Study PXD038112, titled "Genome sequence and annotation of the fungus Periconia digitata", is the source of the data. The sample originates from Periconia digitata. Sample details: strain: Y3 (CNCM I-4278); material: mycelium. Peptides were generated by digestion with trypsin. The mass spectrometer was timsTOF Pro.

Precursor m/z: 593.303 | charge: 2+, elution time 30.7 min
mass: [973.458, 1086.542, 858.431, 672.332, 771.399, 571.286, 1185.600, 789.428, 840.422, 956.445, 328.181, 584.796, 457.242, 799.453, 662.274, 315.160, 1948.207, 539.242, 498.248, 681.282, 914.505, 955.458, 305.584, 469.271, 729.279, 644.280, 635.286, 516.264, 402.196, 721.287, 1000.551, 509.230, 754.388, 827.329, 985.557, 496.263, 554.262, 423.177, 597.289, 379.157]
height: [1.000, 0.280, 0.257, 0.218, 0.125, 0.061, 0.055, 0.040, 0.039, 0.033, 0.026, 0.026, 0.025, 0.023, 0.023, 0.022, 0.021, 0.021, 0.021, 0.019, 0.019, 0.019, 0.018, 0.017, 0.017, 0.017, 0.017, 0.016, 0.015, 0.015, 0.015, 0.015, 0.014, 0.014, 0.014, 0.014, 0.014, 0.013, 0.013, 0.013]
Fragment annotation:
ion	m/z
y3 +YFK	457.242
y4 +N	571.286
y5 +T	672.332
y6 +V	771.399
y7 +S	858.431
y8 +D	973.458
y9 +L	1086.542
b3 +VLD	328.181
y4-NH3	554.262
y7-H2O	840.422
p-NH3^2	584.796
TNY internal	379.157
SVTN internal	402.196
Top hit: VLDSVTNYFK [99%]
Modifications: none
Formula: C55H84N12O17
Organism: Periconia digitata
Precursor neutral mass: 1184.591 Da
Residues whose order the peaks leave open: Y8-K10